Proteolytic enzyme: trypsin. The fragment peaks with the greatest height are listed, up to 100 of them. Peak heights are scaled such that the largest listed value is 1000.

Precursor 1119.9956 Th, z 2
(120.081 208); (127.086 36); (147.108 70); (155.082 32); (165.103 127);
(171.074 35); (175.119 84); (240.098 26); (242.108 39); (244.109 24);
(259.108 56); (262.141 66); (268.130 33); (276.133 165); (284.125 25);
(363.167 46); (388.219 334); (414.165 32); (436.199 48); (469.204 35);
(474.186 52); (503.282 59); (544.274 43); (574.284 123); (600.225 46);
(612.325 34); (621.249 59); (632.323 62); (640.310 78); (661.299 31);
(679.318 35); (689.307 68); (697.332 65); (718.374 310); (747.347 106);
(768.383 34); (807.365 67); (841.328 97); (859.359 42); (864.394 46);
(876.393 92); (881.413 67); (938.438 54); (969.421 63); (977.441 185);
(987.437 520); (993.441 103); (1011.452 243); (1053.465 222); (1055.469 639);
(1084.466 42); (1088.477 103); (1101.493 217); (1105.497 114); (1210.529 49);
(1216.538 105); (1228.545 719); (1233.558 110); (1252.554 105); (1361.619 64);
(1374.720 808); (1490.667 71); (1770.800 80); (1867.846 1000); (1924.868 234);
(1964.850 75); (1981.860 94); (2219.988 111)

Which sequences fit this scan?
#1 EKFQSEEQQQTEDELQDK	90%

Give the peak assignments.
262.141: y_2 +DK
503.282: y_4 +LQ
632.323: y_5 +E
747.347: y_6 +D
876.393: y_7 +E
977.441: y_8 +T
1105.497: y_9 +Q
1233.558: y_10 +Q
1361.619: y_11 +Q
1490.667: y_12 +E
1981.860: y_16
859.359: y_7-NH3
1088.477: y_9-NH3
1216.538: y_10-NH3
1964.850: y_16-NH3
363.167: int FQS
474.186: int QSEE
120.081: immonium F

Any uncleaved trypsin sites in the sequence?
The peptide has 1, after K2.

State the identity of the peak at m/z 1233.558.
m/z: 1233.558 | Ion: y_10 | Description: the last 10 residues (QQTEDELQDK), charge 1+